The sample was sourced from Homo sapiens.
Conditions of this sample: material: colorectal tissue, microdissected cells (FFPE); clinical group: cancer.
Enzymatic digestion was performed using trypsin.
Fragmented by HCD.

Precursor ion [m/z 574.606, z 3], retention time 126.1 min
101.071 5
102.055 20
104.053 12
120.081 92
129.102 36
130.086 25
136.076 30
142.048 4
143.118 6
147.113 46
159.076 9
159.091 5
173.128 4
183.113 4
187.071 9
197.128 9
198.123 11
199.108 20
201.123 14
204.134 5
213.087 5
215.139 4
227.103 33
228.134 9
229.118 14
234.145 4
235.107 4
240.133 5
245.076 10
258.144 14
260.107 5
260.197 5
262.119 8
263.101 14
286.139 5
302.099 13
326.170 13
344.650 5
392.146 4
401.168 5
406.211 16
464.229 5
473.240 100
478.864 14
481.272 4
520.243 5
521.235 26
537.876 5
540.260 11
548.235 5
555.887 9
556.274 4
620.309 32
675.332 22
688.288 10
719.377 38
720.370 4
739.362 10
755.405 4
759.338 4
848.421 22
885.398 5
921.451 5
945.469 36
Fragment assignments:
147.113 → y1
406.211 → y3
521.235 → y4
620.309 → y5
719.377 → y6
848.421 → y7
945.469 → y8
473.240 → y8(2+)
263.101 → b2
392.146 → b3
548.235 → b5
129.102 → y1-18
130.086 → y1-17
258.144 → y2-17
464.229 → y8-18(2+)
688.288 → b7-18
759.338 → b8-18
235.107 → a2
520.243 → a5
159.076 → internal AS
187.071 → internal EG
199.108 → internal PE-28
201.123 → internal EV-28
227.103 → internal PE
228.134 → internal GVA
229.118 → internal EV
245.076 → internal DE
260.107 → internal MQ
286.139 → internal EGV
302.099 → internal DEG
326.170 → internal PEV
401.168 → internal DEGV
101.071 → immonium Q
102.055 → immonium E
104.053 → immonium M
120.081 → immonium F
Top hit: FDEGVASAPEVVDMQK
Confidence: 99%
Modifications: none; Chemical formula: C74H116N18O27S; Theoretical neutral mass: 1720.7978 Da; Protein's organism: Homo sapiens; Neutral mass: 1720.796 Da; Stretches of unproven order: F1-D2, G4-V5, A6-A8, M14-Q15